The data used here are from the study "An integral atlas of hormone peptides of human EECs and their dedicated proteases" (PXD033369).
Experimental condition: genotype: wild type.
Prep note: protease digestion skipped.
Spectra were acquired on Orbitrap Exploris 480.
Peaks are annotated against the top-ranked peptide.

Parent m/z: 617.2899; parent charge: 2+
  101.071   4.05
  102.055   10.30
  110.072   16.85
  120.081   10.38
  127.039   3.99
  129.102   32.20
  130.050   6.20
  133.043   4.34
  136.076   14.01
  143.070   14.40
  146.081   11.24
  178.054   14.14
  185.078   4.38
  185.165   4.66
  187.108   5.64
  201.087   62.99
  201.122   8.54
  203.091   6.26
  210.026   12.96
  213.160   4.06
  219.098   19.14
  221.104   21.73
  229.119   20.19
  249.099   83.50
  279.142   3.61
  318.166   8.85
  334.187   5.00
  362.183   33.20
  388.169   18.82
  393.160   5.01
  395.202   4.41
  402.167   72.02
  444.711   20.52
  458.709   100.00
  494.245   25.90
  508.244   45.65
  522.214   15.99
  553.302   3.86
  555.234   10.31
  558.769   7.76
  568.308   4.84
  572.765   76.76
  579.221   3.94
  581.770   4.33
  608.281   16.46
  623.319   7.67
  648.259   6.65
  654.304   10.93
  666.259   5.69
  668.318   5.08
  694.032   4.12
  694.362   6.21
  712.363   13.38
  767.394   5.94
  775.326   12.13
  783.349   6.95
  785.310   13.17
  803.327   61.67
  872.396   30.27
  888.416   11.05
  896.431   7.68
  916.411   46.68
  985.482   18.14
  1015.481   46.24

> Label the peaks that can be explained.
219.098 -> y2 +EA | 318.166 -> y3 +V | 568.308 -> y5 +HL | 712.363 -> y7 +GS | 872.396 -> y8 +C[+57.0215] | 985.482 -> y9 +L | 249.099 -> b2 +[-17.0265]-QH | 362.183 -> b3 +L | 522.214 -> b4 +C[+57.0215] | 803.327 -> b7 +GSH | 402.167 -> b7(2+) | 916.411 -> b8 +L | 458.709 -> b8(2+) | 1015.481 -> b9 +V | 508.244 -> b9(2+) | 572.765 -> b10(2+) +E | 201.087 -> y2-H2O | 648.259 -> b6-H2O | 785.310 -> b7-H2O | 393.160 -> b7-H2O(2+) | 221.104 -> a2 | 334.187 -> a3 | 888.416 -> a8 | 608.281 -> precursor-H2O(2+) | 185.165 -> internal LV-CO | 201.122 -> internal VE-CO | 213.160 -> internal LV | 229.119 -> internal VE | 395.202 -> internal GSHL | 101.071 -> Imm-Q | 102.055 -> Imm-E | 110.072 -> Imm-H | 133.043 -> Imm-C(cam)

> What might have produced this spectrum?
[-17.0265]-QHLC[+57.0215]GSHLVEA [99%]

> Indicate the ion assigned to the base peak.
At m/z 458.709 the ion is b8(2+), which denotes the first 8 residues (QHLCGSHL), charge 2+.

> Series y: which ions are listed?
y2, y3, y5, y7, y8 and y9.

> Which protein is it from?
Insulin, isoform 2 (INS-IGF2, F8WCM5), residues 28 to 38 (shared; other genes: 1).